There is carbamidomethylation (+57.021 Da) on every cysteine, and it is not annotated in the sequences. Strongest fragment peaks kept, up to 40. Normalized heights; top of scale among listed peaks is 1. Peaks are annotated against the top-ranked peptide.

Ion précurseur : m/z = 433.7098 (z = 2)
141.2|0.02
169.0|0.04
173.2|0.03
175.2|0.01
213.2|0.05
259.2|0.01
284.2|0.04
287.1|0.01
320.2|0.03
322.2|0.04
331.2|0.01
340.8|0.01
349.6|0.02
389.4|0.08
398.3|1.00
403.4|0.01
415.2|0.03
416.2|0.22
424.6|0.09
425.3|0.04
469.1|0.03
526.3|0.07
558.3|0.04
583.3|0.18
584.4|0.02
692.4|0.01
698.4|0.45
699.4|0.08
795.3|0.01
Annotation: b2 169.0, b3 284.2, y2 322.2, y7++ or b5 398.3, precursor-H2O++ 424.6, y3 469.1, y4 526.3, y5 583.3, y5 13C 584.4, b7 692.4, y6 698.4, y6 13C 699.4
Interpretation: APN[Deamidated]GGFFR (prob. 0.99)
Molecular formula: C40H55N11O11 | Precursor mass error: -3.7 ppm | Intensity explained: 76% | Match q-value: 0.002 | Source protein: Glutamate receptor ionotropic, delta-2 (Grid2, Q61625) | Location: 969-976 | Taxon: Mus musculus

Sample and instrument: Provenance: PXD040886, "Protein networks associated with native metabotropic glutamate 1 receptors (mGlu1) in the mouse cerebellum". The material is from Mus musculus. The proteins underwent trypsin digestion. For these measurements the instrument was LTQ Orbitrap and fragmentation was done by CID. Fragments were measured at unit resolution, so match them within 0.5 m/z.